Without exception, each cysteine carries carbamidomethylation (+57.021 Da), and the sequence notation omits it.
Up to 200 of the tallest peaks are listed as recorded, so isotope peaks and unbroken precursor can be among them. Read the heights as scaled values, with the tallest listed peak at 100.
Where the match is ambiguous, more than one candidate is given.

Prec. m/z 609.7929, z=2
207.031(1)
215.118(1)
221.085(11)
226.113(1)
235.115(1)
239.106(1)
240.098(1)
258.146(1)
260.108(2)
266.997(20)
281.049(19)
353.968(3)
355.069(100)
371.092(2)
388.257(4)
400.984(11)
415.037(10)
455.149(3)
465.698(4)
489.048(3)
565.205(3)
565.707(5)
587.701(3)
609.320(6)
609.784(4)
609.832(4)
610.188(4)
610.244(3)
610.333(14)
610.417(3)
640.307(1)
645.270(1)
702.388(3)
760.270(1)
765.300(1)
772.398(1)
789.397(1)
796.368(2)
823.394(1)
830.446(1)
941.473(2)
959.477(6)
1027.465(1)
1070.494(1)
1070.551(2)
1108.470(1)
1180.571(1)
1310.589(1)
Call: MQEQQADLQK (90%)
Modifications: none
Formula: C49H83N15O19S
Calculated mass: 1217.5710 Da
Residues whose order the peaks leave open: M1-Q2, A6-D7, L8-K10
Labelled peaks:
- y3+, 388.257
- y6+, 702.388
- y7+, 830.446
- y8+, 959.477
- b2+, 260.108
- b5+, 645.270
- y2-NH3+, 258.146
- y8-H2O+, 941.473
- y9-NH3+, 1070.494

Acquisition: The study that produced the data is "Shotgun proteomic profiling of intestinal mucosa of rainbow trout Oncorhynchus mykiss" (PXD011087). The sample material stems from Oncorhynchus mykiss. Sample details: material: posterior intestinal mucosa; treatment: mock exposure (sterile tryptic soya broth); time: 3 days post exposure; extract: FASP tryptic digest. Cleavage enzyme: trypsin. Which instrument? TripleTOF 5600.